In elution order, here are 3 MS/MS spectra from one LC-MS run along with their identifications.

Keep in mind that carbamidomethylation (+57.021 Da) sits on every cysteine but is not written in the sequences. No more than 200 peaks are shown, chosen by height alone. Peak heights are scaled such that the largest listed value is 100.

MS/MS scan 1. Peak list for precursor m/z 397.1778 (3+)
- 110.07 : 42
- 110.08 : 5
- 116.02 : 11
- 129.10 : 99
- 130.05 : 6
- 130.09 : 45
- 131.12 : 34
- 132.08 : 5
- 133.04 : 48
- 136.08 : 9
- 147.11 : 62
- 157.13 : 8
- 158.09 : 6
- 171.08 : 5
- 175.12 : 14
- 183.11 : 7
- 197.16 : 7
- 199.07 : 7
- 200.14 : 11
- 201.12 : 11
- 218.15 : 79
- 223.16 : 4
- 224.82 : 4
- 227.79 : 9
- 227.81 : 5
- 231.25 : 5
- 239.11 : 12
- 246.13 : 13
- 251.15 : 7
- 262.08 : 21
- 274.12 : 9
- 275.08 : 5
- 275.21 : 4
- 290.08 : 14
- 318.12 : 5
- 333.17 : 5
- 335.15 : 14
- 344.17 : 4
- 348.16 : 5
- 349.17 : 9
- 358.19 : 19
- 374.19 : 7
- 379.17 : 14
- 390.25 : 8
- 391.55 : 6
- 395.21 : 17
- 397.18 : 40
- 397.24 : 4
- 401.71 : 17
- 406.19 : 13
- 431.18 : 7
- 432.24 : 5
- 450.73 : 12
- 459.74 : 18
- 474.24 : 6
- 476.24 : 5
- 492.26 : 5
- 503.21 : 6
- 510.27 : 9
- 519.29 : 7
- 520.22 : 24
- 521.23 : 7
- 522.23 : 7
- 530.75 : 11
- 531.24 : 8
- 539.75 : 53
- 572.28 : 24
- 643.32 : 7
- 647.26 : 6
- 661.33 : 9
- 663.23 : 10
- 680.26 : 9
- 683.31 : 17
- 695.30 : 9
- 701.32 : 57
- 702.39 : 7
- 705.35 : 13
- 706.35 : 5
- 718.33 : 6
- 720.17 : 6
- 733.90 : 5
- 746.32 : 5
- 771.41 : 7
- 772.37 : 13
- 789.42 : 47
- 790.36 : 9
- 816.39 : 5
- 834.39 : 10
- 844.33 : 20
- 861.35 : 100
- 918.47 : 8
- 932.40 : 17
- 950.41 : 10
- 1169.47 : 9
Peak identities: 175.12 = y1, 335.15 = y2, 406.19 = y3, 520.22 = y4, 680.26 = y5, 239.11 = b2, 510.27 = b5, 158.09 = y1-NH3, 318.12 = y2-NH3, 503.21 = y4-NH3, 663.23 = y5-NH3, 379.17 = b4-H2O, 492.26 = b5-H2O, 397.18 = parent+++, 110.07 = H immonium, 133.04 = C(cam) immonium, 521.23 = y4 M+1
Proposed peptides:
* HTSALCNACR, probability 0.90
Modified residues: only the fixed ones
Share of listed intensity explained: 19%
Source protein: Talin-2 (Tln2, Q71LX4)

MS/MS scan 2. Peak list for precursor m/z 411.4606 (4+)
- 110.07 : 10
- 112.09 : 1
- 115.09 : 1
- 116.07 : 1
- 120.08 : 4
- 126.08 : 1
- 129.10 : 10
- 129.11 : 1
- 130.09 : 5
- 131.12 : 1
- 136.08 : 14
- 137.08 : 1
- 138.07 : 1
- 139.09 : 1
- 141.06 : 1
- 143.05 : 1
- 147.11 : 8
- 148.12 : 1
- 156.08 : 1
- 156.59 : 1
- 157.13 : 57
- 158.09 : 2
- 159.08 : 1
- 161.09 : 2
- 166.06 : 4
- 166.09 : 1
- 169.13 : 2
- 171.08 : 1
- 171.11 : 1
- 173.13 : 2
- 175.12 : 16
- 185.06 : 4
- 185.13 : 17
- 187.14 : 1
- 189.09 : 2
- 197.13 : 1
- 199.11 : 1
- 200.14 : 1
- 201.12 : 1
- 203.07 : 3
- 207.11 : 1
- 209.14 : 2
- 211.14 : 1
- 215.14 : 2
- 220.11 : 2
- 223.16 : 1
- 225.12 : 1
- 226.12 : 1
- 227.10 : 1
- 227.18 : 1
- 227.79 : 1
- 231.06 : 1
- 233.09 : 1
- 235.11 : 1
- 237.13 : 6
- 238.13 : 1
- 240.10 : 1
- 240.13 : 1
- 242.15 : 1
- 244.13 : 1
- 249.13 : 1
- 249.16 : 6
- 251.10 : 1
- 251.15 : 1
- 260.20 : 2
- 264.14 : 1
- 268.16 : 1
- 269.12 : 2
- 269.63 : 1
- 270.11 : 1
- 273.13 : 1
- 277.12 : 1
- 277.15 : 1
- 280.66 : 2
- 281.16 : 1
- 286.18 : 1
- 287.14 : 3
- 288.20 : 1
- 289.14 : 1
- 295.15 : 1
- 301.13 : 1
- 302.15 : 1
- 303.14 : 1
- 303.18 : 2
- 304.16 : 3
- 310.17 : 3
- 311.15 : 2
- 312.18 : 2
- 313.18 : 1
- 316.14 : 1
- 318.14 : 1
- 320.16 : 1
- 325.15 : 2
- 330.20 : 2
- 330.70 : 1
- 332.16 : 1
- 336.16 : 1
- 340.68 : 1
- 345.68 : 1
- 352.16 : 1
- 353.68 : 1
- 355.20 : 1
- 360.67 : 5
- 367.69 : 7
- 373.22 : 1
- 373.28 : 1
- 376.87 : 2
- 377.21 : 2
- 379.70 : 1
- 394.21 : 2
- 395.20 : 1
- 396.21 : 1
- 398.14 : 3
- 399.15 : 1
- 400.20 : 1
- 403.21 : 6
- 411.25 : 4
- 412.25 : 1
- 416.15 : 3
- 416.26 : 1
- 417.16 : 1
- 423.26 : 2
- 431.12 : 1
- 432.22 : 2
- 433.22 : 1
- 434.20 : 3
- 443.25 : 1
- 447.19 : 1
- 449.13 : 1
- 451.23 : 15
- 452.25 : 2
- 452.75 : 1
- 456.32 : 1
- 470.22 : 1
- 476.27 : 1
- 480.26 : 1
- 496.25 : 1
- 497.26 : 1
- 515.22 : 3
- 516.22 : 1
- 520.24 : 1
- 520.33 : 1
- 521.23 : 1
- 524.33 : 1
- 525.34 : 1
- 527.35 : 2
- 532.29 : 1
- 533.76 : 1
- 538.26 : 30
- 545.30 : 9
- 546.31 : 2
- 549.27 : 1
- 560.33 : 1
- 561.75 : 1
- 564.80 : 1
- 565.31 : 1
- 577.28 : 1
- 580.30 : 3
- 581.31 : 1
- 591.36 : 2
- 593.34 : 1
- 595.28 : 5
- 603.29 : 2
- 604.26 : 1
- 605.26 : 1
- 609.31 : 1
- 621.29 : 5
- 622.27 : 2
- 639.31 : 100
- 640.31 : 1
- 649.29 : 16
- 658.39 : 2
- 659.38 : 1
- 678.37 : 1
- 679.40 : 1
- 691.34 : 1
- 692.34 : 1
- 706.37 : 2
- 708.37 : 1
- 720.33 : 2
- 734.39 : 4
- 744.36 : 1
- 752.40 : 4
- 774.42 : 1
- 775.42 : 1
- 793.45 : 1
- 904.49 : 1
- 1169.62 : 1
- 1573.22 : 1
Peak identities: 147.11 = y1, 310.17 = y2, 423.26 = y3, 560.33 = y4, 280.66 = y4++, 330.20 = y5++, 774.42 = y6, 564.80 = y9++, 376.87 = y9+++, 237.13 = b2, 400.20 = b3, 515.22 = b4, 129.10 = y1-H2O, 130.09 = y1-NH3, 443.25 = y7-NH3++, 209.14 = a2, 110.07 = H immonium, 136.08 = Y immonium, 137.08 = Y immonium M+1, 148.12 = y1 M+1, 281.16 = y4++ M+1, 330.70 = y5++ M+1, 377.21 = y9+++ M+1, 565.31 = y9++ M+1, 775.42 = y6 M+1
Proposed peptides:
* VHYDPEKDVHIYK, probability 0.90
Modified residues: none
Share of listed intensity explained: 14%
Source protein: Protein N-lysine methyltransferase METTL21A (Mettl21A, Q9CQL0)

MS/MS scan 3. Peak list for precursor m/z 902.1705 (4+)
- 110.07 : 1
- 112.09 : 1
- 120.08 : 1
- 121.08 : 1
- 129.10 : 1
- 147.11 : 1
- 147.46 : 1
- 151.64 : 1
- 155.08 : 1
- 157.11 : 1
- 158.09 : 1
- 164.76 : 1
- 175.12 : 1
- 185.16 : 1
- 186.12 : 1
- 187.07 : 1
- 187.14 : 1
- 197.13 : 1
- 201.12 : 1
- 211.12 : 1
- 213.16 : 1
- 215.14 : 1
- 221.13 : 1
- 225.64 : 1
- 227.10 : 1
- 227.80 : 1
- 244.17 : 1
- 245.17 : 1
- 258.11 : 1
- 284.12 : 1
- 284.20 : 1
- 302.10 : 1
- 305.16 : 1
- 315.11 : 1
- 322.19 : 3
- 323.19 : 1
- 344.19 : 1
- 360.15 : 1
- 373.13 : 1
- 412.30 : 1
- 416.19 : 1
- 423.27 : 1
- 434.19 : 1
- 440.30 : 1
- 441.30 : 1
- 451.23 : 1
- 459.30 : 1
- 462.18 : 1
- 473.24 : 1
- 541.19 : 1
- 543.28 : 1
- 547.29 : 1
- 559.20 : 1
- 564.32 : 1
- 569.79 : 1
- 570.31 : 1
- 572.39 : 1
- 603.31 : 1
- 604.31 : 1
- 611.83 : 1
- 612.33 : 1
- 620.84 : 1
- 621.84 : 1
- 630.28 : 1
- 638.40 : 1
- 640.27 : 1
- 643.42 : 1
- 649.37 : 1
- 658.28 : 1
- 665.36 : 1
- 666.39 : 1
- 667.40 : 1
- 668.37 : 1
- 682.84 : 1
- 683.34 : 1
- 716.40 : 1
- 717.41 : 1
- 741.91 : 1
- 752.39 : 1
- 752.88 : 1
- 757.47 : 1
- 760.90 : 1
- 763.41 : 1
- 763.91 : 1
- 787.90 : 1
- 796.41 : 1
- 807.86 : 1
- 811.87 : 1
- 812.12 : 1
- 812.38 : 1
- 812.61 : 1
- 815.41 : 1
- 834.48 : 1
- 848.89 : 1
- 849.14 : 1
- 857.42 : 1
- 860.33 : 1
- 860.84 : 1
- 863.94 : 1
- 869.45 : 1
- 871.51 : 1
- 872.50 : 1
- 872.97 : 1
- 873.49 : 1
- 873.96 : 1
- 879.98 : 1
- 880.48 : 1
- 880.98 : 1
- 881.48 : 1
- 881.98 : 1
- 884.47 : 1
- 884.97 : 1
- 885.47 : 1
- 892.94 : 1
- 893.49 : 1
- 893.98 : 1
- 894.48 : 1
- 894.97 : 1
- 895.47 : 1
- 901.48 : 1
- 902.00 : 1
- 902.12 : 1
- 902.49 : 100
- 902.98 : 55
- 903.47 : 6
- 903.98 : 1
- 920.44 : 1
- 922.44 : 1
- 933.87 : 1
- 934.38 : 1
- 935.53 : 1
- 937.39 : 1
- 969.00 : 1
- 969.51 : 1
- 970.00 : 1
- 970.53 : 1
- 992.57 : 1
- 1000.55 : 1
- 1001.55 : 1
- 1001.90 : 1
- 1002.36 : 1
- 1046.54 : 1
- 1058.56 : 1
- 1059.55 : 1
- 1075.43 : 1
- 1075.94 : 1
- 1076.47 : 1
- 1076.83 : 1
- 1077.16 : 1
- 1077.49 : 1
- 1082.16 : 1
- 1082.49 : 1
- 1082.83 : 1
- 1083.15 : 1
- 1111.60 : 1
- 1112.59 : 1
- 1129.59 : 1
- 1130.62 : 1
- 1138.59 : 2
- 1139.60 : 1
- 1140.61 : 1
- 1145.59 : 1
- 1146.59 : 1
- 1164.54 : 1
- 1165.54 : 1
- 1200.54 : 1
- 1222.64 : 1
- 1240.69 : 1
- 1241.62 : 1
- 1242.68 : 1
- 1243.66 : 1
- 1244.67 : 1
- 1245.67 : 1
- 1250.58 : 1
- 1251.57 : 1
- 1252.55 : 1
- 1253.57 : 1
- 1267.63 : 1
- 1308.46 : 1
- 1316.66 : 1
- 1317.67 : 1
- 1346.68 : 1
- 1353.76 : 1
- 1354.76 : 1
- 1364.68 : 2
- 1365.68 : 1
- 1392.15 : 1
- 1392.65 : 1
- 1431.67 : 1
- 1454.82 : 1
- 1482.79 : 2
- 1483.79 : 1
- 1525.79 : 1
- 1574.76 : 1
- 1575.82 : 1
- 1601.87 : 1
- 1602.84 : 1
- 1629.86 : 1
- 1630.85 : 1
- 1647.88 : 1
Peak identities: 175.12 = y1, 459.30 = y4, 572.39 = y5, 643.42 = y6, 757.47 = y7, 871.51 = y8, 1000.55 = y9, 1129.59 = y10, 1242.68 = y11, 1525.79 = y14, 763.41 = y14++, 547.29 = y15+++, 863.94 = y16++, 969.00 = y18++, 1392.15 = y25++, 1082.16 = y29+++, 811.87 = y29++++, 215.14 = b2, 157.11 = y1-H2O, 158.09 = y1-NH3, 197.13 = b2-H2O, 344.19 = b3-H2O, 187.14 = a2, 110.07 = H immonium, 112.09 = R-NH3 immonium, 120.08 = F immonium, 121.08 = F immonium M+1, 763.91 = y14++ M+1, 812.12 = y29++++ M+1, 812.38 = y29++++ M+2, 969.51 = y18++ M+1, 970.00 = y18++ M+2, 1001.55 = y9 M+1, 1082.49 = y29+++ M+1, 1082.83 = y29+++ M+2, 1083.15 = y29+++ M+3, 1392.65 = y25++ M+1
Proposed peptides:
* ITFPGCFTNSCCSHPLSNPGELEENNAIGVKR, probability 0.90
Modified residues: only the fixed ones
Share of listed intensity explained: 4%
Source protein: Isopentenyl-diphosphate Delta-isomerase 1 (Idi1, P58044)
Probably co-isolated: LVARPEPATGFTLEFR, 2+, precursor 902.49. Ions: 213.16 = b2, 284.20 = b3, 322.19 = y2, 440.30 = b4, 451.23 = y3, 564.32 = y4, 665.36 = y5, 666.39 = b6, 834.48 = b8, 869.45 = y7, 935.53 = b9, 1138.59 = y10, 1267.63 = y11, 1353.76 = b13, 1364.68 = y12, 1482.79 = b14, 1629.86 = b15

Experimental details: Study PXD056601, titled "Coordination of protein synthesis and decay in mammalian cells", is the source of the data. Taxonomy: Mus musculus. For digestion, trypsin was used. Spectra were acquired by HCD fragmentation; the instrument was Orbitrap Exploris 480.